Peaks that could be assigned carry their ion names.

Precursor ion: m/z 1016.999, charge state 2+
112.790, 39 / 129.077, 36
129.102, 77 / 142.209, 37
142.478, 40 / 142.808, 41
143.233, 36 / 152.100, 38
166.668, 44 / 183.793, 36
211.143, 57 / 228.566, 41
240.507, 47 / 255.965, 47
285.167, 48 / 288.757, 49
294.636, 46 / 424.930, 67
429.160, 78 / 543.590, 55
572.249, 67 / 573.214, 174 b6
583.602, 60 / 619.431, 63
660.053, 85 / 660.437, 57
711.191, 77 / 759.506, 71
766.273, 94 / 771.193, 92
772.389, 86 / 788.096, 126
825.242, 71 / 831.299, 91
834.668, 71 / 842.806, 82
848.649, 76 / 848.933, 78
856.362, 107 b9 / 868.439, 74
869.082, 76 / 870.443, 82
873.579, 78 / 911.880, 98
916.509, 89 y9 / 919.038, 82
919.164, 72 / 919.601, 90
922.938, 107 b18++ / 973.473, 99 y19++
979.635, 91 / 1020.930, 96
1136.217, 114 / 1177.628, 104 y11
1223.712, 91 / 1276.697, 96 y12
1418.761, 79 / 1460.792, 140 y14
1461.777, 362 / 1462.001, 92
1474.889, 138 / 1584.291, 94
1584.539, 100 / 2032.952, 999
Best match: SGPSEDPSVNFLKNVGESVA
ID confidence: 0.90
Other possibilities: none
Modifications: none; Formula: C87H137N23O33; Theoretical neutral mass: 2031.9749 Da; Share of listed intensity explained: 15%; Bonds covered: 6 of 19; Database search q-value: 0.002; Protein: Sequestosome 1 (SQSTM1, A0A3Q1LVE4); Position in protein: 226-245; Protein's organism: Bos taurus; Neutral mass: 2031.983 Da; Residues whose order the peaks leave open: G2-D6, P7-S8, N10-F11, L12-S18, V19-A20

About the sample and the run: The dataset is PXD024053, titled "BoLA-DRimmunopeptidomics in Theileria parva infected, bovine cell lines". The sample material stems from Bos taurus. No protease was used to prepare these peptides.